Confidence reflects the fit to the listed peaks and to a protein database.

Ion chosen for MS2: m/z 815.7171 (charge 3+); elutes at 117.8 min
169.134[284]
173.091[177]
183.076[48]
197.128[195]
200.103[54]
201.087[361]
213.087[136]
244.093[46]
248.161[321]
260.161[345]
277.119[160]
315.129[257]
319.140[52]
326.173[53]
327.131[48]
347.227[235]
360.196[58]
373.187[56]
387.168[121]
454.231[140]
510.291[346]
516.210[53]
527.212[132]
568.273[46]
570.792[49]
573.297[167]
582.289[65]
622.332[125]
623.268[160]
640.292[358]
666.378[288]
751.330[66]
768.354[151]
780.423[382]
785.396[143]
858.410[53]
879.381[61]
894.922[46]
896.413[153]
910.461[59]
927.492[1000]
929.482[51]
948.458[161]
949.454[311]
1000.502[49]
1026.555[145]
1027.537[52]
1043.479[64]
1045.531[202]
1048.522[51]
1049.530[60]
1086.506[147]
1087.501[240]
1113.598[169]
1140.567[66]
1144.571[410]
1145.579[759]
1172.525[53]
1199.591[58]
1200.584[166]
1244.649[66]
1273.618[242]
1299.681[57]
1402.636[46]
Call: AENPDIQQFEC(+57.02)SVFNGVYVTK, 0.99
Molecular formula: C108H161N27O36S | Mass error: -1.0 ppm | Explained intensity: 56% | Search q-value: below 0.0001 | Species: Escherichia coli | Measured neutral mass: 2444.129 Da
Identified fragments:
169.134[284] none
173.091[177] a2
183.076[48] b2-H2O
197.128[195] none
200.103[54] none
201.087[361] b2
213.087[136] int PD
244.093[46] int EN
248.161[321] y2
260.161[345] none
277.119[160] int FE
315.129[257] b3
319.140[52] int FNG
326.173[53] int PDI
327.131[48] int NPD
347.227[235] y3
360.196[58] none
373.187[56] none
387.168[121] none
454.231[140] int PDIQ
510.291[346] y4
516.210[53] none
527.212[132] b5
568.273[46] none
570.792[49] none
573.297[167] none
582.289[65] int PDIQQ
622.332[125] none
623.268[160] b6-NH3
640.292[358] b6
666.378[288] y6
751.330[66] b7-NH3
768.354[151] b7
780.423[382] y7
785.396[143] none
858.410[53] none
879.381[61] b8-NH3
894.922[46] y15-NH3^2
896.413[153] b8
910.461[59] y8-NH3
927.492[1000] y8
929.482[51] none
948.458[161] none
949.454[311] none
1000.502[49] none
1026.555[145] y9
1027.537[52] none
1043.479[64] b9
1045.531[202] none
1048.522[51] none
1049.530[60] none
1086.506[147] none
1087.501[240] none
1113.598[169] y10
1140.567[66] none
1144.571[410] none
1145.579[759] none
1172.525[53] b10
1199.591[58] none
1200.584[166] none
1244.649[66] none
1273.618[242] y11
1299.681[57] none
1402.636[46] none
Probable second peptide in the scan: AEQQLDKDSAIVPVYYYVNAR [z=3] - 360.196 y3, 622.332 y5, 785.396 y6, 948.458 y7, 1086.506 b10, 1144.571 y9, 1199.591 b11

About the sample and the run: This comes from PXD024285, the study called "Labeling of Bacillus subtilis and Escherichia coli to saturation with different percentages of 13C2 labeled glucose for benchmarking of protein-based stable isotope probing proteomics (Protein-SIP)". Organisms in this study: Escherichia coli and Bacillus subtilis subsp. subtilis 6051-HGW. Experimental condition: strain: K12; material: cells; medium: M9 minimal medium with glucose; treatment: glucose-2-13C labeling; dose: 0% 13C2 glucose (natural abundance). Proteins were digested with trypsin. Mass spectrometer: Q Exactive Plus. Fragmentation method: HCD.